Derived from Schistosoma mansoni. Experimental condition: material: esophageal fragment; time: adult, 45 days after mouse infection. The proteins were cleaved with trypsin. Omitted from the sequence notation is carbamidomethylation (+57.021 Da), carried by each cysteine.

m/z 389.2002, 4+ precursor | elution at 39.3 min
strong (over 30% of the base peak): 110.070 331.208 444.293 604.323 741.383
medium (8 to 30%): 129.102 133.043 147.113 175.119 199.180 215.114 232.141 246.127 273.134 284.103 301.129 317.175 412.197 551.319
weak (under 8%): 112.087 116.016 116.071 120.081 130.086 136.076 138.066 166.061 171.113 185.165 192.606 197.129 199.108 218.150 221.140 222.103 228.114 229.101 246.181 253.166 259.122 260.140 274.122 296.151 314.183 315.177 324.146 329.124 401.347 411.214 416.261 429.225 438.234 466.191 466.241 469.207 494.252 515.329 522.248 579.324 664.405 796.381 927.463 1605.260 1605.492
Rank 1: KYHPTWHCIVGR
Certainty: very high, 99%
Alternatives: none close
Mods: only the fixed ones | Molecular formula: C71H104N22O16S | Theoretical neutral mass: 1552.7721 Da | Bond coverage: 8 of 11 | Protein match: Dynein light chain (DLC, Q94758) | Residues: 49-60 | Organism: Schistosoma mansoni | Observed mass: 1552.772 Da | Residues whose order the peaks leave open: K1-H3, P4-T5
Ions assigned:
- 110.070: imm H
- 112.087: imm R-NH3
- 133.043: imm C(cam)
- 136.076: imm Y
- 171.113: int(PT-CO)
- 175.119: y1
- 199.108: int(PT)
- 215.114: b3 2+
- 232.141: y2
- 246.127: int(CI-CO)
- 273.134: int(YH-CO)
- 274.122: int(CI)
- 296.151: int(WH-CO)
- 301.129: int(YH)
- 314.183: y3-NH3
- 324.146: int(WH)
- 331.208: y3
- 411.214: b3-H2O
- 412.197: b3-NH3
- 429.225: b3
- 444.293: y4
- 522.248: int(HPTW)
- 604.323: y5
- 741.383: y6
- 796.381: b6-NH3
- 927.463: y7